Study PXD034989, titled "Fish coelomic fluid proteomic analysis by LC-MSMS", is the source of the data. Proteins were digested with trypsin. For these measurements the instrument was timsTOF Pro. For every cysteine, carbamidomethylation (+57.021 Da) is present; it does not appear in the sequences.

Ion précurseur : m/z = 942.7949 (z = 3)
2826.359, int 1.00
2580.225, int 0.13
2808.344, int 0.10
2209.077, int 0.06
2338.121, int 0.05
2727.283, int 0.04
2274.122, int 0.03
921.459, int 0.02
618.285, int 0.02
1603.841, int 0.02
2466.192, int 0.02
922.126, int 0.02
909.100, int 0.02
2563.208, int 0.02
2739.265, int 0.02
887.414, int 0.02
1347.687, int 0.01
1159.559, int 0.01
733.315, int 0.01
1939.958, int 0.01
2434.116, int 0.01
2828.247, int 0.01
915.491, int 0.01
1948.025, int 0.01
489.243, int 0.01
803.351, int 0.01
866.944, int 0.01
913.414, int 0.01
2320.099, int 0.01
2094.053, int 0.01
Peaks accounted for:
- y7, 887.414
- y11, 1347.687
- y13, 1603.841
- y14^2, 866.944
- y17, 2094.053
- y18, 2209.077
- y19, 2338.121
- y20, 2466.192
- y21, 2580.225
- y22, 2727.283
- b4, 489.243
- b5, 618.285
- b6, 733.315
- b16, 1939.958
- b20, 2434.116
- y19-CH4SO, 2274.122
- y19-H2O, 2320.099
- y21-NH3, 2563.208
- parent-CH4SO^3, 921.459
- parent, 2826.359
Top hit: VFNQEDM[Oxidation]TLEQKPIIHSEYDVFK - 99%
PTMs: oxidation on M7; Elemental formula: C127H192N30O41S; Calculated mass: 2825.3582 Da; Precursor mass error: +1.7 ppm; Matched intensity: 87%; Backbone bonds with an ion: 11 of 22; Protein match: C3/C5 convertase (LOC106569366, A0ABM3CUK0); Protein positions: 529-551; Residues whose order the peaks leave open: M7-L9, Q11-K12, P13-H16, S17-D20, V21-K23